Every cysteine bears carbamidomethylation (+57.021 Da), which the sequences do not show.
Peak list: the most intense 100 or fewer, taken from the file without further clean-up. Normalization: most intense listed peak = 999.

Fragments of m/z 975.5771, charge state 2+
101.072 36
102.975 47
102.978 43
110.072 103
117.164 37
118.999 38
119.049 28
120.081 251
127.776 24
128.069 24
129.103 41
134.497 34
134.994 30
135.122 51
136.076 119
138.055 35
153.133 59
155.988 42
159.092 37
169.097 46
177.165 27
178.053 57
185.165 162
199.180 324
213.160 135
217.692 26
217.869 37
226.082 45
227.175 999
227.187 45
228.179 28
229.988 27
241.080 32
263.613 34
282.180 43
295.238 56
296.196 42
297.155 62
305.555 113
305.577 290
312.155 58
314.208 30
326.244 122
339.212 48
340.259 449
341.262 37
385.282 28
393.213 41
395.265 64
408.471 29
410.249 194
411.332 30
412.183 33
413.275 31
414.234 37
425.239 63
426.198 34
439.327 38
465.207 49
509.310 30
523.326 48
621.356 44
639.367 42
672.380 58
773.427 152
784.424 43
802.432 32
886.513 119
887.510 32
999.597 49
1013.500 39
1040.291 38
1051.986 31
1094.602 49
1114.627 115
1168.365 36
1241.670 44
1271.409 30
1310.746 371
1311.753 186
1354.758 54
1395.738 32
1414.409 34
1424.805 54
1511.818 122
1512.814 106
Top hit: LLIVSNPVDILTYVAWK[+6.0201]
Reliability: 99%
Elemental formula: C88[13C]6H150N20O24
Calculated monoisotopic mass: 1949.1333 Da
Error: +3.2 ppm
Share of listed intensity explained: 62%
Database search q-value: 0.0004
From protein: L-lactate dehydrogenase A chain (Ldha, P06151)
Protein positions: 133-149
Protein's organism: Mus musculus
Precursor neutral mass: 1949.140 Da
Residues whose order the peaks leave open: S5-N6, P7-V8, Y13-V14
Peak annotations: 135.122 = y1-H2O; 136.076 = imm. Y; 153.133 = y1; 159.092 = imm. W; 185.165 = IV-CO internal; 199.180 = a2; 213.160 = IV internal; 227.175 = b2; 228.179 = b2 isotope; 312.155 = PVD internal; 326.244 = LIV internal; 339.212 = y2; 340.259 = b3; 341.262 = b3 isotope; 410.249 = y3; 411.332 = a4; 413.275 = LIVS internal; 414.234 = IVSN internal; 425.239 = PVDI internal; 426.198 = NPVD internal; 439.327 = b4; 639.367 = PVDILT internal; 672.380 = y5; 773.427 = y6; 886.513 = y7; 887.510 = y7 isotope; 999.597 = y8; 1114.627 = y9; 1310.746 = y11; 1311.753 = y11 isotope; 1511.818 = y13; 1512.814 = y13 isotope

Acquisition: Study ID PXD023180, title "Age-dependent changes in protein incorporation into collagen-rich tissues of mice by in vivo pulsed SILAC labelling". Taxon: Mus musculus. Male mice were fed a heavy-lysine SILAC diet for 3-week pulses at different ages (weaning to 7 weeks, with or without a 3-week light chase; 12–15 weeks; 42–45 weeks). The study measured new protein incorporation into cartilage, bone, skin and plasma to follow proteome turnover during skeletal growth and ageing. Proteolysis: trypsin. MS2 fragmentation method: HCD.